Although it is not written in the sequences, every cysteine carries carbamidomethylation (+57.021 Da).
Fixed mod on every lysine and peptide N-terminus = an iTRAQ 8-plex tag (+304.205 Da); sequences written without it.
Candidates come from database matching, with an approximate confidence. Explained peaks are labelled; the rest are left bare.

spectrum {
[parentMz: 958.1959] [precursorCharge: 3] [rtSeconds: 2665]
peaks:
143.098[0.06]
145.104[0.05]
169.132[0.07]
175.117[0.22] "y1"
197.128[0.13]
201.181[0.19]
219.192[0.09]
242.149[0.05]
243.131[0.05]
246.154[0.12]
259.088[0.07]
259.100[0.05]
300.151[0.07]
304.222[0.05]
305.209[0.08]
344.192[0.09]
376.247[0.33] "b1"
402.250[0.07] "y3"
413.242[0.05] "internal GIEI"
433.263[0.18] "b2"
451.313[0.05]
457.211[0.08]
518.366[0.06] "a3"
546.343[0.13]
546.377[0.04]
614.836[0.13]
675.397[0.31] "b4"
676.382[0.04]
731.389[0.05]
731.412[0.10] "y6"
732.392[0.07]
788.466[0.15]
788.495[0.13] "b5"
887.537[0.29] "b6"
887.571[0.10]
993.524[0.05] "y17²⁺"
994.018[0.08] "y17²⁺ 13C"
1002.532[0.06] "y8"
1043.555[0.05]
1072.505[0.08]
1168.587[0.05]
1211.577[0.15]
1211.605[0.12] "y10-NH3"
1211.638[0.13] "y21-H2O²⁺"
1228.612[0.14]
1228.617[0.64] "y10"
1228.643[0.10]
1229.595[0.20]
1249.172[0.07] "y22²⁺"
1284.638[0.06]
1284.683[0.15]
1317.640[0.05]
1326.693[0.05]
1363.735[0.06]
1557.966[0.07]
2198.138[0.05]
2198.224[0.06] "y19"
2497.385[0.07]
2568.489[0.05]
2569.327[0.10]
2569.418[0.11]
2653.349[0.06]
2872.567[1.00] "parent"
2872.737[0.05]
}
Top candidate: AGIEIVPVFISVDPERDTVEQVR
Assignment confidence: probable
Modifications: only the fixed ones
Molecular formula: C121[13C]7H210N33[15N]O40
Theoretical neutral mass: 2871.5649 Da
Precursor mass error: +0.3 ppm
Cleavages seen: 10 of 22
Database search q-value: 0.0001
From protein: Thioredoxin domain-containing protein (Ahy_A04g019121, A0A445DFB3)
Position in protein: 214-236
Taxon: Arachis hypogaea
Observed mass: 2871.566 Da
Order taken from the database: I3-E4, P7-D13, P14-E15, R16-D17, T18-E20, Q21-V22

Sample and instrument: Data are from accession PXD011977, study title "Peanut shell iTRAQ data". This sample is of Arachis hypogaea origin. iTRAQ-labelled peptides pooled, fractionated by high-pH (pH 9.8) reversed-phase HPLC on a Prominence system, fractions analysed on a TripleTOF 5600. Experimental condition: run type: fraction series; material: shell; extract: high-pH reversed-phase peptide fraction; itraq channels: mixed treatment conditions. Enzyme: trypsin. Instrument: TripleTOF 5600.